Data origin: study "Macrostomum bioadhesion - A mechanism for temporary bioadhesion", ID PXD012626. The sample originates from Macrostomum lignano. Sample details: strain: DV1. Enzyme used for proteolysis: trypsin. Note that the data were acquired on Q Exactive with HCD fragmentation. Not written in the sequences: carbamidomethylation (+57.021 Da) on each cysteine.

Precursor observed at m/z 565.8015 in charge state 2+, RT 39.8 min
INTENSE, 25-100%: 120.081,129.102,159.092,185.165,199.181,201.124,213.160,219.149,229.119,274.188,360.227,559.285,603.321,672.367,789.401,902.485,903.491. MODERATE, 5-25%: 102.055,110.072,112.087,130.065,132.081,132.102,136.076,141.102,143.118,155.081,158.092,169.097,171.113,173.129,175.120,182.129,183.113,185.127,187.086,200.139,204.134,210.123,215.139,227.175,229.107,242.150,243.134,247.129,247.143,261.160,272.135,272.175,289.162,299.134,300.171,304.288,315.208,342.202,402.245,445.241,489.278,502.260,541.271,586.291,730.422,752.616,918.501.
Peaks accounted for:
ion	m/z
y1+	175.120
y3+	289.162
y4+	402.245
y5+	489.278
y6+	603.321
y7+	789.401
y8+	902.485
b2+	229.119
b3+	342.202
y1-NH3+	158.092
y3-NH3+	272.135
y6-NH3+	586.291
a2+	201.124
imm. E	102.055
imm. R-NH3	112.087
imm. W	159.092
y8+ iso1	903.491
Proposed peptide: VELWNSIGGR - 0.99
Modifications: none | Molecular formula: C50H79N15O15 | Calculated monoisotopic mass: 1129.5880 Da | Precursor error: +0.4 ppm | Cleavages seen: 7 of 9
Probable second peptide in the scan: VIFVLGGPGSGK (2+), giving y2+ 204.134, b2+ 213.160, b3+ 360.227, y5+ 445.241, y6+ 502.260, y7+ 559.285, y8+ 672.367, y10+ 918.501